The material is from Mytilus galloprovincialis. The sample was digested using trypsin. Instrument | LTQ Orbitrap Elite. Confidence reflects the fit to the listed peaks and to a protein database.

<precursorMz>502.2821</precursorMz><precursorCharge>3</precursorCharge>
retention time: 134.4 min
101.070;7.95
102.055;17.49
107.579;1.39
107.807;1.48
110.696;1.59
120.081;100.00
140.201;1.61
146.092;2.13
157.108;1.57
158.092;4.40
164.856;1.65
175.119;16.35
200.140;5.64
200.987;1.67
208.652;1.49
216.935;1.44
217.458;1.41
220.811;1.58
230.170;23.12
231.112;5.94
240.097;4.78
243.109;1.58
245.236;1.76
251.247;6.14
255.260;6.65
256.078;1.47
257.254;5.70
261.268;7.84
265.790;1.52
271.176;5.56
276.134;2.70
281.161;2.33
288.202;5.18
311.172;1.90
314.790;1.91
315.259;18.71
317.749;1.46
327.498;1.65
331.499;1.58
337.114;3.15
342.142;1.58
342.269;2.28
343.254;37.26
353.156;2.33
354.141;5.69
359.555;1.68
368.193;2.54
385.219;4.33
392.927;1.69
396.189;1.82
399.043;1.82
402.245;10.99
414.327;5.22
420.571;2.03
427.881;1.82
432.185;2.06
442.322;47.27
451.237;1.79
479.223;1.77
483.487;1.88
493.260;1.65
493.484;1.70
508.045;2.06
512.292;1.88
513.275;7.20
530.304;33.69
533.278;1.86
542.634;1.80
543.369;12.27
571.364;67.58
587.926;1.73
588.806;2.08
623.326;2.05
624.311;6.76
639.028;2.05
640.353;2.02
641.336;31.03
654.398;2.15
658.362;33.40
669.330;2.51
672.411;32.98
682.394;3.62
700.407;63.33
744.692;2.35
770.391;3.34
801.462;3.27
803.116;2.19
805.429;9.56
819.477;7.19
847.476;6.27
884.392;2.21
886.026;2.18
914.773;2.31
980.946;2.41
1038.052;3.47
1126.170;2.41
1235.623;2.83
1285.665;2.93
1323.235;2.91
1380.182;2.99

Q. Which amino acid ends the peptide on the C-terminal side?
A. Residue: arginine (R).

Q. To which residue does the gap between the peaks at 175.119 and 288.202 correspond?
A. A residue mass of 113.084, that of leucine or isoleucine (L/I), matches the observed gap of 113.083.

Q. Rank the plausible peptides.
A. (+229.16)-IVEEFQQNLR - confident, 99%

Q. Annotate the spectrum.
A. 120.081 = imm(F), 571.364 = b3, 700.407 = b4, 442.322 = b2, 343.254 = b1, 530.304 = y4, 658.362 = y5, 672.411 = a4, 641.336 = y5-17, 230.170 = whole tag, 315.259 = a1, 102.055 = imm(E), 175.119 = y1, 543.369 = a3, 402.245 = y3, 805.429 = y6, 101.070 = imm(Q), 513.275 = y4-17, 819.477 = a5, 847.476 = b5, 271.176 = y2-17, 414.327 = a2, 288.202 = y2, 158.092 = y1-17, 385.219 = y3-17, 682.394 = b4-18, 276.134 = internal FQ, 512.292 = y4-18, 243.109 = internal QN, 157.108 = y1-18

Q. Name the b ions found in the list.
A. b1, b2, b3, b4 and b5.

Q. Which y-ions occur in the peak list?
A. y1, y2, y3, y4, y5 and y6.

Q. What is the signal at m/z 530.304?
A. m/z 530.304 is y4: the last 4 residues (QNLR), charge 1+.